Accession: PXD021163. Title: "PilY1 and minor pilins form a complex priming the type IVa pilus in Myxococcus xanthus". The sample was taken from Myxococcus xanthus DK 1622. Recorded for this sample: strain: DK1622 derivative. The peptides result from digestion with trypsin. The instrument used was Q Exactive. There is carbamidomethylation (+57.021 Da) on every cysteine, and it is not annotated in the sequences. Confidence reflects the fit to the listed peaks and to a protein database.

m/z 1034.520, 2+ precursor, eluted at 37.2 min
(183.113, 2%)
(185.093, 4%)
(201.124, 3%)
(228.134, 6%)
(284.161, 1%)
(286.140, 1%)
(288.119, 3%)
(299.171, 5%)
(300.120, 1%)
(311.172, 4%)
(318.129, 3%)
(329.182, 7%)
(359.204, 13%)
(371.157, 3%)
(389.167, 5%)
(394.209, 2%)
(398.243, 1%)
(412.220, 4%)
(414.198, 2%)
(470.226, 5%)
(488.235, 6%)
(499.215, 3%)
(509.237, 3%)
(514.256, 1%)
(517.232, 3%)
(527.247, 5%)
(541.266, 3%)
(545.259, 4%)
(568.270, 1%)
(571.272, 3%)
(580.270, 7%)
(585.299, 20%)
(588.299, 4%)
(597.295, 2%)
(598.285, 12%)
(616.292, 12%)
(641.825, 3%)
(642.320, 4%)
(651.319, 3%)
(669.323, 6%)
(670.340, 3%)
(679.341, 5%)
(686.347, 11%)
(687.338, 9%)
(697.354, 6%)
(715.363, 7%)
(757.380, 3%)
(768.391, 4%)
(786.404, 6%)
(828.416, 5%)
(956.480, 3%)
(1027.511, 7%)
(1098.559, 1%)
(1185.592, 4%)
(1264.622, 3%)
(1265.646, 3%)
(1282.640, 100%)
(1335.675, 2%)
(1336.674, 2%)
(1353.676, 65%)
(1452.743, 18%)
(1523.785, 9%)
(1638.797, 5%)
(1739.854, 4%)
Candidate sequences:
  GAVTTDAVAPSAAQAATPEPSR 0.99
Modified residues: none
Chemical formula: C86H142N26O33
Calculated monoisotopic mass: 2067.0233 Da
Matched intensity: 84%
Bond coverage: 16 of 21
Source protein: Uncharacterized protein (MXAN_5798, Q1D088)
Residues: 191-212
Species: Myxococcus xanthus
Residues whose order the peaks leave open: G1-V3, P18-E19, P20-R22
Identified fragments:
(183.113, 2%) int(VT-H2O)
(185.093, 4%) int(PS)
(201.124, 3%) int(VT)
(228.134, 6%) b3
(284.161, 1%) ?
(286.140, 1%) int(DAV)
(288.119, 3%) int(TDA)
(299.171, 5%) ?
(300.120, 1%) int(TTD-H2O)
(311.172, 4%) b4-H2O
(318.129, 3%) int(TTD)
(329.182, 7%) b4
(359.204, 13%) y3
(371.157, 3%) ?
(389.167, 5%) int(TTDA)
(394.209, 2%) ?
(398.243, 1%) ?
(412.220, 4%) b5-H2O
(414.198, 2%) ?
(470.226, 5%) ?
(488.235, 6%) ?
(499.215, 3%) ?
(509.237, 3%) ?
(514.256, 1%) ?
(517.232, 3%) ?
(527.247, 5%) b6-H2O
(541.266, 3%) y11-NH3++
(545.259, 4%) b6
(568.270, 1%) y5-NH3
(571.272, 3%) ?
(580.270, 7%) ?
(585.299, 20%) y5
(588.299, 4%) a7
(597.295, 2%) ?
(598.285, 12%) b7-H2O
(616.292, 12%) b7
(641.825, 3%) y13++
(642.320, 4%) ?
(651.319, 3%) ?
(669.323, 6%) y6-NH3
(670.340, 3%) ?
(679.341, 5%) ?
(686.347, 11%) y6
(687.338, 9%) ?
(697.354, 6%) b8-H2O
(715.363, 7%) b8
(757.380, 3%) y7
(768.391, 4%) b9-H2O
(786.404, 6%) b9
(828.416, 5%) y8
(956.480, 3%) y9
(1027.511, 7%) y10
(1098.559, 1%) y11
(1185.592, 4%) y12
(1264.622, 3%) y13-H2O
(1265.646, 3%) ?
(1282.640, 100%) y13
(1335.675, 2%) y14-H2O
(1336.674, 2%) y14-H2O M+1
(1353.676, 65%) y14
(1452.743, 18%) y15
(1523.785, 9%) y16
(1638.797, 5%) y17
(1739.854, 4%) y18